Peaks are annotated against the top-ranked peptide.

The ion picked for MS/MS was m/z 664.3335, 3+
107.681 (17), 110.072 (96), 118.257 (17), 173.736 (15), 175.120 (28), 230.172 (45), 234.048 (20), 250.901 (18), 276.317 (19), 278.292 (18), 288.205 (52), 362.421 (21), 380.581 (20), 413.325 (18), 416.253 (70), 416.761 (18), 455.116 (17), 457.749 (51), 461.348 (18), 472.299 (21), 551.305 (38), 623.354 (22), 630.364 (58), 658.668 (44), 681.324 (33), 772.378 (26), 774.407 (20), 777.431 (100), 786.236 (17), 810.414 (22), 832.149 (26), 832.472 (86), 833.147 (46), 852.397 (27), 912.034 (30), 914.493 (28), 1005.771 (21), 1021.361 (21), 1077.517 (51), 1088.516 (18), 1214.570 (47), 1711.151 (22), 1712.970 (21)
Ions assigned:
110.072: imm. H
175.120: y1+
230.172: whole tag
288.205: y2+
457.749: y7++
630.364: y5+
658.668: precursor-NH3+++
681.324: b9++
777.431: y6+
852.397: b12++
914.493: y7+
1077.517: b7+
1214.570: b8+
Leading candidate: [TMT6plex]-LTSENC[Propionamide]EHFVNELR, very likely, 90%
Mods: a TMT 6/10/11-plex tag on the N-terminus and propionamide on C6
Molecular formula: C82[13C]4H136N23[15N]O28S
Precursor error: +0.3 ppm
Intensity explained: 46%
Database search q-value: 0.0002
Source protein: Phospholipase A and acyltransferase 3 (Plaat3, Q8R3U1)
Taxon: Mus musculus
Neutral mass: 1989.979 Da
Stretches of unproven order: L1-E7, V10-E12

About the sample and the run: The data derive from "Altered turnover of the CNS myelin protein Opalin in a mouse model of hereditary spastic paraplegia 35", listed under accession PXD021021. The sample originates from Mus musculus. Myelin purified from brain by sucrose gradient; acetone precipitation, DTT reduction, acrylamide alkylation, trypsin digestion, TMTsixplex labelling, OFFGEL fractionation (12 fractions), StageTip desalting; Easy-nLC C18 60 min gradient, Orbitrap Velos HCD top10. Conditions of this sample: material: brain myelin; mixed conditions: wild type and FA2H knockout at 6, 13 and 17 months. Digestion enzyme: trypsin. Mass spectrometer used: LTQ Orbitrap Velos. Peaks come from MaxQuant's processed lists, in which most multiply charged fragments are given as 1+.